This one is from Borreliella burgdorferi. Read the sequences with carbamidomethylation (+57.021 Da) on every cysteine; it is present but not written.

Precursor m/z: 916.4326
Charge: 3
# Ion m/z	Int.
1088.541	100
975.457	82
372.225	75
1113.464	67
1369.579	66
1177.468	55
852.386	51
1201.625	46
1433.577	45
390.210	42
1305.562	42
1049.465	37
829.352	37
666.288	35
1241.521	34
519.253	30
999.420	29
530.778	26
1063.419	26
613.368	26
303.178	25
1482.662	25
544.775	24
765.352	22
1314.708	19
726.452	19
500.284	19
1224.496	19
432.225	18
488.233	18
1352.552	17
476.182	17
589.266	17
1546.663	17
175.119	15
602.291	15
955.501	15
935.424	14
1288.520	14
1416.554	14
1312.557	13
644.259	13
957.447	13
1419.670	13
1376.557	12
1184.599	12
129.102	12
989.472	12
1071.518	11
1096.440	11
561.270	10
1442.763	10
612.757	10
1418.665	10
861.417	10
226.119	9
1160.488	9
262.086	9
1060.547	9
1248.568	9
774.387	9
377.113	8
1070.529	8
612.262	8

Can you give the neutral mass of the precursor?
2746.276 Da = 3 × (m/z − 1.00728).

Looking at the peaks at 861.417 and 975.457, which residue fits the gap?
The residue matching the gap of 114.040 is asparagine (N), residue mass 114.043.

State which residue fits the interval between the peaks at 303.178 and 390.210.
A difference of 87.032 is observed; it matches serine (S), residue mass 87.032.

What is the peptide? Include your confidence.
1) VSECIKGSNILLGAQNM[Oxidation]SYM[Oxidation]ESGAR (almost certain)

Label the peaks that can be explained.
* 1088.54 = b10
* 975.46 = b9
* 1113.46 = y10-CH4SO
* 1369.58 = y13-CH4SO
* 1177.47 = y10
* 852.39 = y8-CH4SO
* 1201.63 = b11
* 1433.58 = y13
* 390.21 = y4
* 829.35 = y7
* 666.29 = y6
* 1241.52 = y11-CH4SO
* 519.25 = y5
* 999.42 = y9-CH4SO
* 1063.42 = y9
* 303.18 = y3
* 1482.66 = y14-CH4SO
* 544.78 = b10^2
* 765.35 = y7-CH4SO
* 1314.71 = b12
* 488.23 = b9^2
* 476.18 = b4
* 589.27 = b5
* 1546.66 = y14
* 175.12 = y1
* 602.29 = y6-CH4SO
* 935.42 = y17-NH3^2
* 1416.55 = y13-NH3
* 1312.56 = y12-CH4SO
* 644.26 = y11-H2O^2
* 957.45 = b9-H2O
* 1376.56 = y12
* 1184.60 = b11-NH3
* 1071.52 = b10-NH3
* 561.27 = a5
* 1442.76 = b14
* 861.42 = b8
* 262.09 = internal-NM[Oxidation]
* 1060.55 = a10
* 774.39 = b7
* 377.11 = internal-SEC
* 1070.53 = b10-H2O

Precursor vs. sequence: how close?
Compared with the calculated m/z (916.4314), the error amounts to +1.3 ppm.

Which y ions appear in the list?
y1, y3, y4, y5, y6, y7, y9, y10, y12, y13 and y14.

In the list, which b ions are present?
b4, b5, b7, b8, b9, b10, b11, b12 and b14.